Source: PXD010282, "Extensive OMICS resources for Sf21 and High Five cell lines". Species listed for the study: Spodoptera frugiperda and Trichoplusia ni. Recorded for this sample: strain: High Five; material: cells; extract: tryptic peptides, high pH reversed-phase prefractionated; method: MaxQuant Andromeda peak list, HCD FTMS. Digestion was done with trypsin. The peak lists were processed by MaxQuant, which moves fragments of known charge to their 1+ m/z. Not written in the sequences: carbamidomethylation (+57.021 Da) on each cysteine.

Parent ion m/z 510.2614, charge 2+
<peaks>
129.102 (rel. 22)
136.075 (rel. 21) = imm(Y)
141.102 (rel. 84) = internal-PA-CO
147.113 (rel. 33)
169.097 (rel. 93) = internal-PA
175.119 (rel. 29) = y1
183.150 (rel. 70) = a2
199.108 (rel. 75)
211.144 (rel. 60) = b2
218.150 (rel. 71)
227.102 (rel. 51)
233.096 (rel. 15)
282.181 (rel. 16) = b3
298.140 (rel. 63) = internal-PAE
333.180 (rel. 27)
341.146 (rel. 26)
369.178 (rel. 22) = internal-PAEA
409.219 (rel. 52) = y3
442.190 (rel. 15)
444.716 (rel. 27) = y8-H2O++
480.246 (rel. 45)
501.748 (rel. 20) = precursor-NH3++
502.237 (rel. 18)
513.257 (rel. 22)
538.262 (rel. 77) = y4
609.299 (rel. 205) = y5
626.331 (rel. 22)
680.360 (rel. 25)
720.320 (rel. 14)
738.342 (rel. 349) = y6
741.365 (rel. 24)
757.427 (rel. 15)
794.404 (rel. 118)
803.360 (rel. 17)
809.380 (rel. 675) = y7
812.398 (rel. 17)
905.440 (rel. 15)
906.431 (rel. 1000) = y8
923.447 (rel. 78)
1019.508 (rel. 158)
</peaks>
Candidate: LPAEAEAYR, probability 0.99
Modified residues: none; Mass error: -0.1 ppm; Share of listed intensity explained: 76%; Cleavages seen: 7 of 8; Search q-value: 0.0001; Stretches of unproven order: A7-Y8